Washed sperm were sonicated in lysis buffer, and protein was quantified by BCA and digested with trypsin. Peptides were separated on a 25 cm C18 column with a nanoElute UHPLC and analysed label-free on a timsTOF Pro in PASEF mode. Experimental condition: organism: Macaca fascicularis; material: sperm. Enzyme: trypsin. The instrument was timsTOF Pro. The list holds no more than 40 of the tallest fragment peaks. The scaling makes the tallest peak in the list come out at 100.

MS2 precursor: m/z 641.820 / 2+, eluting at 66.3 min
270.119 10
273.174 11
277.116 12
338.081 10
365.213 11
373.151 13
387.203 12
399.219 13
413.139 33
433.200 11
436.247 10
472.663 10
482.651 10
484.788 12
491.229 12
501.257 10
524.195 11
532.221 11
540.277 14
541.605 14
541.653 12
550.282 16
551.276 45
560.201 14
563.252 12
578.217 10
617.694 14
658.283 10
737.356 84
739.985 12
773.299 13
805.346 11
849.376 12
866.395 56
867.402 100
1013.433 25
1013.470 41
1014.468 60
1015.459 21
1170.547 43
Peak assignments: 737.356: y6 | 866.395: y7 | 551.276: y5 | 1013.470: y8 | 849.376: y7-17 | 433.200: int(GVFE) | 365.213: y3 | 578.217: int(FEWD) | 436.247: y4
Proposed sequence: LGVFEWDAFAK [about even, 50%]; else IGVFEWDAFAK [about even, 50%]
Measured neutral mass: 1281.625 Da